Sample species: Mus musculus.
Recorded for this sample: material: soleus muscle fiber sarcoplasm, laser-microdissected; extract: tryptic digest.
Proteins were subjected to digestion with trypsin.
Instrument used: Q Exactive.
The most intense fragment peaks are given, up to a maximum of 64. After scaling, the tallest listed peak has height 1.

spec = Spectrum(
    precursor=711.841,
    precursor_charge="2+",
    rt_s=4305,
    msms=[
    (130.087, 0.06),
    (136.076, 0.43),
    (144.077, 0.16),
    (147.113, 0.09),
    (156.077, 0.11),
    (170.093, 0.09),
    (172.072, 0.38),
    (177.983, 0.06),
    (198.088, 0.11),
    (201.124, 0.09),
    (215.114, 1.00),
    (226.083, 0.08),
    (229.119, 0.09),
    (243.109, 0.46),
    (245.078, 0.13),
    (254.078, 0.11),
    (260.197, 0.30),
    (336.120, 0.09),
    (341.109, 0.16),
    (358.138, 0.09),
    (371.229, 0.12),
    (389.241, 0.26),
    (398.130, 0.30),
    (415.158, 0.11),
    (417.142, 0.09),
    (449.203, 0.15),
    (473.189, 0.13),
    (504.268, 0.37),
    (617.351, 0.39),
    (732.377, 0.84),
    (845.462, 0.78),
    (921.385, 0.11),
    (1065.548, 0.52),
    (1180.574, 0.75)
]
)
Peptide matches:
- (cam)-NADGYIDLDELK	60%
Neutral mass: 1421.667 Da
Fragment assignments:
130.087	y1-NH3
136.076	immonium Y
144.077	a1
147.113	y1
172.072	b1
201.124	internal-ID-CO
215.114	a2
226.083	b2-NH3
229.119	internal-ID
243.109	b2
245.078	internal-DE
260.197	y2
336.120	internal-DGY
341.109	b3-NH3
358.138	b3
371.229	y3-H2O
389.241	y3
398.130	b4-NH3
415.158	b4
449.203	internal-DGYI
473.189	internal-DLDE
504.268	y4
617.351	y5
732.377	y6
845.462	y7
1065.548	y9
1180.574	y10